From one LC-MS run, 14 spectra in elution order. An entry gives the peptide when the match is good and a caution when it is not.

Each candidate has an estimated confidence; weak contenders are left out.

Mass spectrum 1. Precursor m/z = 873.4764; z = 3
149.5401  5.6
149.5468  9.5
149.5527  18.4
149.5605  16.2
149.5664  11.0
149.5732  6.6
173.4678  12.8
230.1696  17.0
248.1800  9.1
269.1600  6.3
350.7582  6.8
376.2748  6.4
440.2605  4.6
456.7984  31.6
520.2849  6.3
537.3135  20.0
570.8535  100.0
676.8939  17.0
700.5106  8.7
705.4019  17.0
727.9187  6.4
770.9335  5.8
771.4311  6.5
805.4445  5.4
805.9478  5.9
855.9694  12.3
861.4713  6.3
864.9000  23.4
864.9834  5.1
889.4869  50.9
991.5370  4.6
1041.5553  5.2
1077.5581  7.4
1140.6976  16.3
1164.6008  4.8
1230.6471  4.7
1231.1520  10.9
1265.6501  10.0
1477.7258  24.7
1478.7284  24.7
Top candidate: [TMT6plex]-LK[TMT6plex]PDLDPDTSSTPSPAPPPAR selected as M+1
Chance of being right: 99%
Modified residues: a TMT 6/10/11-plex tag on the N-terminus and a TMT 6/10/11-plex tag on K2
Bond coverage: 10 of 20
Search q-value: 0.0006
From protein: PH domain-containing protein (CTHT_0009680, G0S0E0)
Residues: 74-94
Taxon: Chaetomium thermophilum
Observed mass: 2617.407 Da (M+1 peak)
Residues the ladder does not order: L1-K2, P3-D4, L5-D6, P7-D8, S11-T12, P13-S14, P15-A16, P18-R21
Interpreted peaks: b6 2+ 570.8535 | y9 889.4869 | b4 2+ 456.7984 | y15 iso1 1478.7284 | y15 1477.7258 | y5 537.3135 | cleaved tag 230.1696 | y7 705.4019 | b8 2+ 676.8939 | b6 1140.6976 | b12-H2O 2+ 855.9694 | y13 1265.6501 | b2 700.5106 | y11 1077.5581 | b2 2+ 350.7582 | b10 2+ iso1 771.4311 | y5 2+ 269.1600 | y5-NH3 520.2849 | b11-H2O 2+ iso1 805.9478 | b10 2+ 770.9335 | b11-H2O 2+ 805.4445 | y12 1164.6008 | y4 440.2605

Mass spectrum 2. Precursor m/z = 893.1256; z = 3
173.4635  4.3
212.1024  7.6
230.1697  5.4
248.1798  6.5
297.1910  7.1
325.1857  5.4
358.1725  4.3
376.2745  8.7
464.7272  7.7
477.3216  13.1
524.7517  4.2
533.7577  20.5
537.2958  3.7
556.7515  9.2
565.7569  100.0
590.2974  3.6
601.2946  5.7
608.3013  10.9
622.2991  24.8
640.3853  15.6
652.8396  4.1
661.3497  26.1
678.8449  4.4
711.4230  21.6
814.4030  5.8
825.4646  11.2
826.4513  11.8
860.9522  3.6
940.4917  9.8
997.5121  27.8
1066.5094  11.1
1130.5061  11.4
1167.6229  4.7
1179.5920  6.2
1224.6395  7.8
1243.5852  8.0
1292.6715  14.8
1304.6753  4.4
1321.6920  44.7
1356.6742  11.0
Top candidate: [TMT6plex]-M[Oxidation]SHGGVNSDILPGGIGNN[Deamidated]AYTK[TMT6plex]
Chance of being right: 55%
Also possible: [TMT6plex]-M[Oxidation]SHGGVNSDILPGGIGN[Deamidated]NAYTK[TMT6plex], 40%
From protein: Allergen Asp f 4 (CTHT_0055620, G0SC22)
Residues: 249-270
Taxon: Chaetomium thermophilum
Observed mass: 2676.355 Da
Interpreted peaks (top candidate): b9 2+ 565.7569 | y11 1321.6920 | y7 997.5121 | y11 2+ 661.3497 | b10 2+ 622.2991 | y4 711.4230 | y3 640.3853 | b11-CH4SO 1292.6715 | y2 477.3216 | y5 826.4513 | b9 1130.5061 | b9-CH4SO 1066.5094 | b11 1356.6742 | y6 940.4917 | b9-H2O 2+ 556.7515 | y1 376.2745 | b10 1243.5852 | y10 1224.6395 | b7 2+ 464.7272 | int PGG 212.1024 | b10-CH4SO 1179.5920 | b6 814.4030 | b3 601.2946 | cleaved tag 230.1697 | int LPGG 325.1857 | y9 1167.6229 | b11 2+ 678.8449 | y11-NH3 1304.6753 | b5 2+ 358.1725 | y11-NH3 2+ 652.8396 | b3-CH4SO 537.2958

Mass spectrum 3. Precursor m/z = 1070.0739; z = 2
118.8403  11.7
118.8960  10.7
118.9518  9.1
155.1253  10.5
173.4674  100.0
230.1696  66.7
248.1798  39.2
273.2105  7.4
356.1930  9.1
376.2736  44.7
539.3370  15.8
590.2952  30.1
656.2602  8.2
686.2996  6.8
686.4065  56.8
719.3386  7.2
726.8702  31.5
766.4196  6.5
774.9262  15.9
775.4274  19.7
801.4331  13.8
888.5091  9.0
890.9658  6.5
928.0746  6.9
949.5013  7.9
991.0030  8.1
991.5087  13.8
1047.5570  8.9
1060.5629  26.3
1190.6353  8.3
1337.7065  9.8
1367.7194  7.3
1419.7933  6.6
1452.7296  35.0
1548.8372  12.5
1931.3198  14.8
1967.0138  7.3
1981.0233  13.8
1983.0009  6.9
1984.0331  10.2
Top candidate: [TMT6plex]-GTSDENK[TMT6plex]FDFYK[TMT6plex] selected as M+1
Chance of being right: 99%
Modified residues: a TMT 6/10/11-plex tag on the N-terminus, a TMT 6/10/11-plex tag on K7 and a TMT 6/10/11-plex tag on K12
Bond coverage: 7 of 11
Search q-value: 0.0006
From protein: 26S proteasome regulatory subunit 6B homolog (CTHT_0016320, G0S283)
Residues: 409-420
Taxon: Chaetomium thermophilum
Observed mass: 2138.133 Da (M+1 peak)
Residues the ladder does not order: G1-D4, N6-K7
Interpreted peaks: cleaved tag 230.1696 | y3 686.4065 | y1 376.2736 | b9 1452.7296 | b9 2+ 726.8702 | b4 590.2952 | prec-H2O 2+ 1060.5629 | y8 2+ iso1 775.4274 | y8 2+ 774.9262 | y2 539.3370 | y4 801.4331 | y8 1548.8372 | b8 1337.7065 | b7 1190.6353 | b5 719.3386 | y7 1419.7933

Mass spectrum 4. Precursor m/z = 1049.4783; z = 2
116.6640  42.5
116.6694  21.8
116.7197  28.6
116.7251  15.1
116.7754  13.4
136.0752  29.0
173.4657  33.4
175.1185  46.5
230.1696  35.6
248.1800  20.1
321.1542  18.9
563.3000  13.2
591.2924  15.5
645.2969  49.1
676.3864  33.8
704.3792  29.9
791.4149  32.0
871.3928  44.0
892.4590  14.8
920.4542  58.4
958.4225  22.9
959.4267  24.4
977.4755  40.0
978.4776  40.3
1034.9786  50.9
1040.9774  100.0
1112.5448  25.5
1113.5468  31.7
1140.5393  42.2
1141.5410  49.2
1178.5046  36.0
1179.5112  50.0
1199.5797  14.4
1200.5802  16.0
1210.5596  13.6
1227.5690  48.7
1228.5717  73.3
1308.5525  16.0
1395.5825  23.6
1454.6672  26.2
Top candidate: [TMT6plex]-Q[Ammonia-loss]YSLSEGYSPESGYYR
Chance of being right: 70%
Observed mass: 2096.942 Da
Interpreted peaks: b9 iso1 1228.5717 | b6 920.4542 | y10 iso1 1179.5112 | b8 iso1 1141.5410 | y5 645.2969 | b9 1227.5690 | y1 175.1185 | y7 871.3928 | b8 1140.5393 | b7 iso1 978.4776 | b7 977.4755 | y10 1178.5046 | cleaved tag 230.1696 | a4 676.3864 | b5 791.4149 | a8 iso1 1113.5468 | b4 704.3792 | imm. Y 136.0752 | a8 1112.5448 | y8 iso1 959.4267 | y8 958.4225 | y2-NH3 321.1542 | a9 iso1 1200.5802 | b3 591.2924 | a6 892.4590 | a9 1199.5797 | a3 563.3000

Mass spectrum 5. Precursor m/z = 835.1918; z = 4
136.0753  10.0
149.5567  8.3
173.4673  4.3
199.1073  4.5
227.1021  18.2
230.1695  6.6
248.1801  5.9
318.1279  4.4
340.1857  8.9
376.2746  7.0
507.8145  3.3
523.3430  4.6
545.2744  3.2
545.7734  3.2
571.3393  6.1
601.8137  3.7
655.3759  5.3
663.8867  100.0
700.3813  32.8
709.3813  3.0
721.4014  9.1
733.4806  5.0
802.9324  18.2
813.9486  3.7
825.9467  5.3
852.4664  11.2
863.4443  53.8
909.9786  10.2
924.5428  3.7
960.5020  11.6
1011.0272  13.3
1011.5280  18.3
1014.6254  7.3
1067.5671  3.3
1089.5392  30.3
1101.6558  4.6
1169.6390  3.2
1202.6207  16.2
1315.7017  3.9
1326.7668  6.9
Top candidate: [TMT6plex]-QGGVEYPELITTDVYDPQSPLNTGK[TMT6plex]R selected as M+2
Chance of being right: 99%
Modified residues: a TMT 6/10/11-plex tag on the N-terminus and a TMT 6/10/11-plex tag on K25
Bond coverage: 14 of 25
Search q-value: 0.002
From protein: D-xylose 1-dehydrogenase (NADP(+), D-xylono-1,5-lactone-forming) (CTHT_0008410, G0S017)
Residues: 366-391
Taxon: Chaetomium thermophilum
Observed mass: 3336.738 Da (M+2 peak)
Residues the ladder does not order: Q1-V4, P17-Q18, P20-R26
Interpreted peaks: y10 2+ 663.8867 | b6 863.4443 | b5 700.3813 | b8 1089.5392 | y16 2+ iso1 1011.5280 | y12 2+ 802.9324 | int PE 227.1021 | b9 1202.6207 | y16 2+ 1011.0272 | b7 960.5020 | y13 2+ 852.4664 | y14 2+ 909.9786 | imm. Y 136.0753 | y11 2+ 721.4014 | int PEL 340.1857 | y7 1014.6254 | y10 1326.7668 | cleaved tag 230.1695 | b4 571.3393 | y10-NH3 2+ 655.3759 | y8 1101.6558 | int PE-CO 199.1073 | int TTD 318.1279 | b10 1315.7017 | y17 2+ 1067.5671 | y7 2+ 507.8145

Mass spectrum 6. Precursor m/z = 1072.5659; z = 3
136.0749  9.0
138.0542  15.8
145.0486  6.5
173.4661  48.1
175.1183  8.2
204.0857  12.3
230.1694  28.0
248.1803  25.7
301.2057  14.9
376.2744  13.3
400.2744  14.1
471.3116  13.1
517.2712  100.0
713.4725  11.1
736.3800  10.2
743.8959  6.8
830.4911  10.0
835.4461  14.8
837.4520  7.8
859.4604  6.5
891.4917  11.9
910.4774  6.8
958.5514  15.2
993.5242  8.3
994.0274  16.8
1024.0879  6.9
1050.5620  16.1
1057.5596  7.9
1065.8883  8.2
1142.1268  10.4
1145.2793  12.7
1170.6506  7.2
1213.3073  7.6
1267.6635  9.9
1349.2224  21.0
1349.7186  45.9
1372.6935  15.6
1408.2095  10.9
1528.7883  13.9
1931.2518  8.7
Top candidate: [TMT6plex]-AVAPYVQPGDREATSTLLLAGEIDPSASR selected as M+2
Chance of being right: 90%
Modified residues: a TMT 6/10/11-plex tag on the N-terminus
Bond coverage: 10 of 28
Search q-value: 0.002
From protein: Uncharacterized protein (CTHT_0069290, G0SHA3)
Residues: 294-322
Taxon: Chaetomium thermophilum
Observed mass: 3214.676 Da (M+2 peak)
Residues the ladder does not order: P4-V6, P8-D10, R11-L17, L18-A20, G21-D24, P25-S28
Interpreted peaks: y5 517.2712 | b24 2+ iso1 1349.7186 | cleaved tag 230.1694 | b24 2+ 1349.2224 | y19 2+ 994.0274 | b7 958.5514 | b1 301.2057 | b2 400.2744 | b3 471.3116 | b20 2+ 1142.1268 | b6 830.4911 | imm. Y 136.0749 | b17 2+ 993.5242 | y1 175.1183 | prec-H2O 3+ 1065.8883

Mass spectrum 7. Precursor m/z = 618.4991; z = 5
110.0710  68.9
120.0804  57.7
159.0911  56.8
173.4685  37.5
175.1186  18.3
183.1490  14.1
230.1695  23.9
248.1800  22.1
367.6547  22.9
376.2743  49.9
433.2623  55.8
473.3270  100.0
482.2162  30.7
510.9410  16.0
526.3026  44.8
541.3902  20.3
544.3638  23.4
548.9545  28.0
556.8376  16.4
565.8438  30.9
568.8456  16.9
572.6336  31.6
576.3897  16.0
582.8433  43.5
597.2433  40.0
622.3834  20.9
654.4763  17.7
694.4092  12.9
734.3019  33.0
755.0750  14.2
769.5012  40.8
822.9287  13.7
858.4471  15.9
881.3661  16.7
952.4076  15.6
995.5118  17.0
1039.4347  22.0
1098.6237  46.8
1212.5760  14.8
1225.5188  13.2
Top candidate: [TMT6plex]-YK[TMT6plex]DWIHNDNAFWSAFHDFC[Carbamidomethyl]R selected as M+1
Chance of being right: 99%
Modified residues: a TMT 6/10/11-plex tag on the N-terminus, a TMT 6/10/11-plex tag on K2 and carbamidomethylation on C19
Bond coverage: 14 of 19
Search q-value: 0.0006
From protein: Gamma-butyrobetaine hydroxylase-like protein (CTHT_0019990, G0S378)
Residues: 282-301
Taxon: Chaetomium thermophilum
Observed mass: 3087.459 Da (M+1 peak)
Residues the ladder does not order: Y1-D3, H6-D8, F18-C19
Interpreted peaks: imm. H 110.0710 | imm. F 120.0804 | imm. W 159.0911 | b3 2+ 433.2623 | b4 2+ 526.3026 | b5 2+ 582.8433 | y4 597.2433 | y5 734.3019 | b10 3+ 572.6336 | y3 482.2162 | b9 3+ 548.9545 | cleaved tag 230.1695 | y5 2+ 367.6547 | y8 1039.4347 | y1 175.1186 | y6 881.3661 | b8 3+ 510.9410 | b10 2+ 858.4471 | y7 952.4076 | b9 2+ 822.9287 | y9 1225.5188

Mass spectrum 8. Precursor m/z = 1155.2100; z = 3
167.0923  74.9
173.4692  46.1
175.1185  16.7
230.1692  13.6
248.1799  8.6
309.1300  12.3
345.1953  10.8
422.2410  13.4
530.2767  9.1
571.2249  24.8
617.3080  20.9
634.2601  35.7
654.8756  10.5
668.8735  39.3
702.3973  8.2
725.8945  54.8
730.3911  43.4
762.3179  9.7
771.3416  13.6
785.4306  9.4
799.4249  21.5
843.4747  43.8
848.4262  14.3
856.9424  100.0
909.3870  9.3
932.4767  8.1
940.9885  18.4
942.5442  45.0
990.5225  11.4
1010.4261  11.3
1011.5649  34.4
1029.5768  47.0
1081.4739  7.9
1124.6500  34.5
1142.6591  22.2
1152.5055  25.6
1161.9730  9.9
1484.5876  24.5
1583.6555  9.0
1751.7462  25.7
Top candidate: [TMT6plex]-DANSILVSIH[Carbamidomethyl]NFDPAVGC[Carbamidomethyl]DAATFQPC[Carbamidomethyl]SDR
Chance of being right: 90%
Modified residues: a TMT 6/10/11-plex tag on the N-terminus, carbamidomethylation on H10, carbamidomethylation on C18 and carbamidomethylation on C26
Bond coverage: 21 of 28
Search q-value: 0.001
From protein: Glucoamylase (CTHT_0002240, G0RZA2)
Residues: 316-344
Taxon: Chaetomium thermophilum
Observed mass: 3462.608 Da
Residues the ladder does not order: A2-N3, P14-A15, G17-D19, P25-D28
Interpreted peaks: b13 2+ 856.9424 | b11 2+ 725.8945 | b8 1029.5768 | b7 942.5442 | b6 843.4747 | b5 730.3911 | b10 2+ 668.8735 | y5 634.2601 | b9-H2O 1124.6500 | b8-H2O 1011.5649 | y16 1751.7462 | y10 1152.5055 | int H[Carbamidomethyl]NFD 571.2249 | y13 1484.5876 | b9 1142.6591 | b12 2+ 799.4249 | b4 617.3080 | b15 2+ 940.9885 | y1 175.1185 | b13-NH3 2+ 848.4262 | cleaved tag 230.1692 | int H[Carbamidomethyl]N 309.1300 | b16 2+ 990.5225 | y8 1010.4261 | b1 345.1953 | y6 762.3179 | y7 909.3870 | b3 530.2767 | y14 1583.6555 | a5 702.3973 | b15-NH3 2+ 932.4767 | y9 1081.4739

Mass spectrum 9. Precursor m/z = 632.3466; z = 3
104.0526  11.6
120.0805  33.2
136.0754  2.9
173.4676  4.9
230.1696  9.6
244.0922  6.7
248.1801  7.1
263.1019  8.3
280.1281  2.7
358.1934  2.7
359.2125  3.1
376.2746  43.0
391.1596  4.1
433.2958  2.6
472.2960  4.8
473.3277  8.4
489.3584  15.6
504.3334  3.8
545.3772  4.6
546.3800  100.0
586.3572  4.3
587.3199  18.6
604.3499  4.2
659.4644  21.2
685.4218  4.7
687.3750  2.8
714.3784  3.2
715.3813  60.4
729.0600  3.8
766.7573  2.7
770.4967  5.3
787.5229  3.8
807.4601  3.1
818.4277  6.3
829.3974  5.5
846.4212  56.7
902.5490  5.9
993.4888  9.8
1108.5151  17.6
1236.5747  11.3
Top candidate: [TMT6plex]-EIDQMFN[Deamidated]QIGIK[TMT6plex]
Chance of being right: 99%
Modified residues: a TMT 6/10/11-plex tag on the N-terminus, deamidation on N7 and a TMT 6/10/11-plex tag on K12
Bond coverage: 11 of 11
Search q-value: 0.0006
From protein: Succinate dehydrogenase [ubiquinone] flavoprotein subunit, mitochondrial (CTHT_0057970, G0SCP6)
Residues: 543-554
Taxon: Chaetomium thermophilum
Observed mass: 1894.018 Da
Residues the ladder does not order: none
Interpreted peaks: y3 546.3800 | b4 715.3813 | b5 846.4212 | y1 376.2746 | imm. F 120.0805 | y4 659.4644 | b3 587.3199 | b7 1108.5151 | y2 489.3584 | imm. M 104.0526 | b8 1236.5747 | b6 993.4888 | cleaved tag 230.1696 | int FN[Deamidated] 263.1019 | int DQ 244.0922 | a5 818.4277 | y6 902.5490 | b5-NH3 829.3974 | y5-NH3 770.4967 | b2 472.2960 | int FN[Deamidated]Q 391.1596 | y5 787.5229 | b1 359.2125

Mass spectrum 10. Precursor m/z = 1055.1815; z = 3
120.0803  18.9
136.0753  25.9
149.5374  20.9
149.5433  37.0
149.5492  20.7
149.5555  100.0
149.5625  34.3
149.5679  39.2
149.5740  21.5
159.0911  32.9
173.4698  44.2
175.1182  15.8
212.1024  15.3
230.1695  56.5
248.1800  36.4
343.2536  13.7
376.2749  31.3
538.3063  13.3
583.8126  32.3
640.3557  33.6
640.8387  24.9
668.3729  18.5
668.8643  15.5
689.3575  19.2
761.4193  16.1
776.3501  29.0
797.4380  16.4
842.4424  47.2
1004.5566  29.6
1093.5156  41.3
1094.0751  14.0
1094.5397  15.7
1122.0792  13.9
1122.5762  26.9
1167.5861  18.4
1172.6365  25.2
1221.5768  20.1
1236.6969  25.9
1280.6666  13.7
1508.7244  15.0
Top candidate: [TMT6plex]-LPEGSEPNNLC[Carbamidomethyl]TITWQGFISPAWC[Carbamidomethyl]R selected as M+1
Chance of being right: 90%
Modified residues: a TMT 6/10/11-plex tag on the N-terminus, carbamidomethylation on C11 and carbamidomethylation on C24
Bond coverage: 9 of 24
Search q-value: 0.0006
From protein: Uncharacterized protein (CTHT_0034830, G0S6G4)
Residues: 266-290
Taxon: Chaetomium thermophilum
Observed mass: 3162.523 Da (M+1 peak)
Residues the ladder does not order: P2-E6, P7-N9, C11-I13, T14-W15, G17-I19, S20-C24
Interpreted peaks: cleaved tag 230.1695 | b6 842.4424 | y9 1093.5156 | imm. W 159.0911 | y6 776.3501 | y10 1221.5768 | imm. F 120.0803 | b9 1167.5861 | y1 175.1182 | y12 1508.7244 | b10 1280.6666 | b1 343.2536

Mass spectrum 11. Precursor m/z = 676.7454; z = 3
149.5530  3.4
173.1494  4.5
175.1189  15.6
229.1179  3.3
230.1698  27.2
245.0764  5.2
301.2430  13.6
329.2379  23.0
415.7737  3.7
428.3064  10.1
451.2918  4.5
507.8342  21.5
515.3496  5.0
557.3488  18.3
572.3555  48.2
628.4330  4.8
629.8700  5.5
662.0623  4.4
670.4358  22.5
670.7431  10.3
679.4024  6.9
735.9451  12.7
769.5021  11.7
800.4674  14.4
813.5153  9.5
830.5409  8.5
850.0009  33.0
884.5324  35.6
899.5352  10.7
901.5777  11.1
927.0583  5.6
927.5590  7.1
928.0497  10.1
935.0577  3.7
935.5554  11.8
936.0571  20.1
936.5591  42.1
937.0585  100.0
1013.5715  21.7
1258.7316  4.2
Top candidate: [TMT6plex]-VVELVDEIAGQLK[TMT6plex]R selected as M+1
Chance of being right: 99%
Modified residues: a TMT 6/10/11-plex tag on the N-terminus and a TMT 6/10/11-plex tag on K13
Bond coverage: 10 of 13
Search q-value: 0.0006
From protein: D-amino-acid oxidase-like protein (CTHT_0037050, G0S7P3)
Residues: 344-357
Taxon: Chaetomium thermophilum
Observed mass: 2027.214 Da (M+1 peak)
Residues the ladder does not order: G10-K13
Interpreted peaks: y8 2+ 572.3555 | b6 884.5324 | y13 2+ 850.0009 | cleaved tag 230.1698 | b1 329.2379 | b4 670.4358 | b7 1013.5715 | y7 2+ 507.8342 | b3 557.3488 | y1 175.1189 | y12 2+ 800.4674 | a1 301.2430 | y11 2+ 735.9451 | b5 769.5021 | y6 901.5777 | prec-NH3 3+ 670.7431 | b2 428.3064 | y5-NH3 813.5153 | y5 830.5409 | b13 2+ iso1 927.5590 | y10 2+ 679.4024 | b13 2+ 927.0583 | y9 2+ 629.8700 | int DE 245.0764 | y2-NH3 515.3496 | y3-NH3 628.4330 | y6 2+ 451.2918 | y9 1258.7316 | y5 2+ 415.7737 | int VE 229.1179

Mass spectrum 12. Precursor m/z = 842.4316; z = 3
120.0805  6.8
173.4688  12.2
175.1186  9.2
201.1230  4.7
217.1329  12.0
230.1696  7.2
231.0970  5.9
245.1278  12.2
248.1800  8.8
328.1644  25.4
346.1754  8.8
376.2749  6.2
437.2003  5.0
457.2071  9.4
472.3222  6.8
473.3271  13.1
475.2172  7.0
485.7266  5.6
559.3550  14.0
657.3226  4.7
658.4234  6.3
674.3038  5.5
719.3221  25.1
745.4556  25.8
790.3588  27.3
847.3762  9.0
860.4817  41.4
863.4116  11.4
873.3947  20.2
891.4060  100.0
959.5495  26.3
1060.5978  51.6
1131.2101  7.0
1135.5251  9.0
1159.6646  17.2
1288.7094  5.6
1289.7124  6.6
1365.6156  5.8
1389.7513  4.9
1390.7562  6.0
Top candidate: [TMT6plex]-GMEGDATPFTEVTVDSVSALLR selected as M+1
Chance of being right: 99%
Modified residues: a TMT 6/10/11-plex tag on the N-terminus
Bond coverage: 14 of 21
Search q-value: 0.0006
From protein: DNA-directed RNA polymerase subunit beta (CTHT_0045510, G0S9E0)
Residues: 1099-1120
Taxon: Chaetomium thermophilum
Observed mass: 2524.273 Da (M+1 peak)
Residues the ladder does not order: G1-D5, P8-F9, A19-L21
Interpreted peaks: b7 891.4060 | y10 1060.5978 | y8 860.4817 | b6 790.3588 | y9 959.5495 | y7 745.4556 | int TPF-H2O 328.1644 | b5 719.3221 | b7-H2O 873.3947 | y11 1159.6646 | y5 559.3550 | int PF 245.1278 | int PF-CO 217.1329 | a7 863.4116 | y1 175.1186 | b9 1135.5251 | int TPF 346.1754 | cleaved tag 230.1696 | int PFTE 475.2172 | y4 472.3222 | imm. F 120.0805 | y12 iso1 1289.7124 | y6 658.4234 | y13 iso1 1390.7562 | int TE 231.0970 | b11 1365.6156 | y12 1288.7094 | y13 1389.7513 | int VT 201.1230

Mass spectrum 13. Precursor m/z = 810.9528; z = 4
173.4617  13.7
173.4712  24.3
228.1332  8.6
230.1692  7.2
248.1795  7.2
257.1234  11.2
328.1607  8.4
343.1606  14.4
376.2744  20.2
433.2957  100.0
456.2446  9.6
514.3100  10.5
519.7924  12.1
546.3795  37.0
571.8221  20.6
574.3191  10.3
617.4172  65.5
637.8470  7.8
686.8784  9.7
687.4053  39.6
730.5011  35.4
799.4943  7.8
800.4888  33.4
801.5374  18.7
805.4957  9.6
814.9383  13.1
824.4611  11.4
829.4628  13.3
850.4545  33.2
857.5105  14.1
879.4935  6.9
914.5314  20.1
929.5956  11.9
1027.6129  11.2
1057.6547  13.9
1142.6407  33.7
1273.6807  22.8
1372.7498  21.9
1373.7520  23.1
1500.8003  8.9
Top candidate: no reliable match
Observed mass: 3239.782 Da

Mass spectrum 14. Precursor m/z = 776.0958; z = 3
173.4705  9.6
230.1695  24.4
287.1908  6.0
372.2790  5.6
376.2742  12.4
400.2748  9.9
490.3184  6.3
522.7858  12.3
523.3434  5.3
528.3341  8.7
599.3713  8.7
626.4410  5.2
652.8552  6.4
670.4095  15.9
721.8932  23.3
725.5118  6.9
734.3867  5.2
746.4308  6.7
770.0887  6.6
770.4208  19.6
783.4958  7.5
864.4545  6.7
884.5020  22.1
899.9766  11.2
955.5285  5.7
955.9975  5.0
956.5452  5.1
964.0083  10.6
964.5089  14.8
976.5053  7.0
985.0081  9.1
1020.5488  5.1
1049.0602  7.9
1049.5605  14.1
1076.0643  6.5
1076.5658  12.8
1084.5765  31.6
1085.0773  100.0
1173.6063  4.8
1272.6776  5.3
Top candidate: [TMT6plex]-GIQAAVDAVVEYLQQNK[TMT6plex], carrying a sodium ion in place of a proton (+21.982 Da) at an undetermined site
Chance of being right: 90%
From protein: Mitochondrial heat shock protein 60-like protein (CTHT_0006080, G0RYB3)
Residues: 145-161
Taxon: Chaetomium thermophilum
Observed mass: 2325.266 Da
Interpreted peaks: cleaved tag 230.1695 | y10 2+ 721.8932 | b7 884.5020 | prec-NH3 3+ 770.4208 | b5 670.4095 | y15 2+ iso1 964.5089 | y1 376.2742 | y14 2+ 899.9766 | y15 2+ 964.0083 | b2 400.2748 | b4 599.3713 | b3 528.3341 | y4 746.4308 | y13 2+ 864.4545 | prec-H2O 3+ 770.0887 | y2 490.3184 | b1 287.1908 | a2 372.2790 | y8 1272.6776 | y16 2+ 1020.5488 | y7 1173.6063

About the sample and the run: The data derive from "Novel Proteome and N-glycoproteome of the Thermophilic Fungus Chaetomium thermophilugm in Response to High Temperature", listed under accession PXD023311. The analysed material came from Thermochaetoides thermophila. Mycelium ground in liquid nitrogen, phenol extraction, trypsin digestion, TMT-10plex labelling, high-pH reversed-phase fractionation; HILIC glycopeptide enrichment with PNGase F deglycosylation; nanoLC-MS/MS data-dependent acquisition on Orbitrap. The sample was digested using trypsin. Data were collected with HCD fragmentation on Q Exactive Plus.